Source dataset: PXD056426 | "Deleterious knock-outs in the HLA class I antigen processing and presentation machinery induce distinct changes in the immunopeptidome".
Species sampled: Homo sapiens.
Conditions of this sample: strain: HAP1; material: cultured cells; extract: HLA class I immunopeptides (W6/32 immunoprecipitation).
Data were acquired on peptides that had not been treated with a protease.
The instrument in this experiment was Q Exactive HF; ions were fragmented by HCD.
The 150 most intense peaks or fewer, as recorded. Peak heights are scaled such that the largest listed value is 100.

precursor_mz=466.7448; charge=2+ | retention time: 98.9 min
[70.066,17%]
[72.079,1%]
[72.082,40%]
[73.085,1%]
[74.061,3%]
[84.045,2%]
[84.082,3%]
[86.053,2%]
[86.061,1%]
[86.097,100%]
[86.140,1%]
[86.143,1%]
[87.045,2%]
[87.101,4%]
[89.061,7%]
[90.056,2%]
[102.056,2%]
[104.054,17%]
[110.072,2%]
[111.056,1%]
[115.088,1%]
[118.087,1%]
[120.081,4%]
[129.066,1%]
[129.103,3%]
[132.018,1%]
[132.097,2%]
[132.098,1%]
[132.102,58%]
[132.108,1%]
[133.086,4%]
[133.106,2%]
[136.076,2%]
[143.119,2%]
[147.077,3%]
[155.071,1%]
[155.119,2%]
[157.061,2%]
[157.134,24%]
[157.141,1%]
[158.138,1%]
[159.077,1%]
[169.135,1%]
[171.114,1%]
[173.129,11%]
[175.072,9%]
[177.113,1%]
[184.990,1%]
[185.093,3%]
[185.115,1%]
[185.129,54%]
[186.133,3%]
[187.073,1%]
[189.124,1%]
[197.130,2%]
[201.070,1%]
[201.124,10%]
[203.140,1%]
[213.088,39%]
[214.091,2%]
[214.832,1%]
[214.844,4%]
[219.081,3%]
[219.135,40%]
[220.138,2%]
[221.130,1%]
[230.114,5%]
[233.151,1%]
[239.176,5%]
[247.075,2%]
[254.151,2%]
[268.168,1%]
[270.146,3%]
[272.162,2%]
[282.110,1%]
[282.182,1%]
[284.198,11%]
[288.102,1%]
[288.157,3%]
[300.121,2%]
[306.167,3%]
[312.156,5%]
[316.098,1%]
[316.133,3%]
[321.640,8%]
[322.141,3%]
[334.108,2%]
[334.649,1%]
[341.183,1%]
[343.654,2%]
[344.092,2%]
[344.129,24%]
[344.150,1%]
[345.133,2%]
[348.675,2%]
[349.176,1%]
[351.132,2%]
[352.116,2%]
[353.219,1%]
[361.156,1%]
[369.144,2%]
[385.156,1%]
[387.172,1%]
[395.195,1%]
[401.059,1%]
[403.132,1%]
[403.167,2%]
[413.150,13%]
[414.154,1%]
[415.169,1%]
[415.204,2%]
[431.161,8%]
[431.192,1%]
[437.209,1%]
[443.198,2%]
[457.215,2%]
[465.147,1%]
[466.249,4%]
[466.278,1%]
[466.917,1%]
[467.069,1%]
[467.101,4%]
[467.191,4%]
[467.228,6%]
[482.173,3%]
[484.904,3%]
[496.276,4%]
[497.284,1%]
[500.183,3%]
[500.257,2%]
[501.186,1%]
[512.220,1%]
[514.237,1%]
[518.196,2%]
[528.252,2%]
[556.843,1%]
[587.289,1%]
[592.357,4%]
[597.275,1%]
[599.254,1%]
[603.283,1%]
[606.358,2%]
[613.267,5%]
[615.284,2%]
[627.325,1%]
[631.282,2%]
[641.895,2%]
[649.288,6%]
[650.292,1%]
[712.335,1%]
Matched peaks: y1 (132.10), y2 (219.14), y3 (306.17), y4 (437.21), y6 (649.29), b2 (185.13), b3 (284.20), b5 (496.28), b6 (627.33), y2-18 (201.12), y3-18 (288.16), y6-18 (631.28), a2 (157.13), int AV-28 (143.12), int SS-28 (147.08), int SS-18 (157.06), int VP-28 (169.14), int AV (171.11), int SS (175.07), int PD-28 (185.09), int VP (197.13), int MS-18 (201.07), int PD (213.09), int MS (219.08), int DM (247.08), int AVP (268.17), int VPD (312.16), int DMS-18 (316.10), int DMS (334.11), int PDM (344.13), int PDMS (431.16), int VPDM (443.20), int PDMSS (518.20), immonium P (70.07), immonium V (72.08), immonium L/I (86.10), immonium M (104.05), immonium V+i (73.09), y1+i (133.11), a2+i (158.14), b2+i (186.13), int PD+i (214.09), y2+i (220.14), int PDM+i (345.13), b5+i (497.28), y6+i (650.29)
First choice: LAVPDMSSL (confidence 0.99)
PTMs: none; Calculated mass: 931.4685 Da; Matched intensity: 70%; Cleavages seen: 6 of 8; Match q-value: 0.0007; From protein: Importin subunit alpha-1 (KPNA2, P52292); Organism: Homo sapiens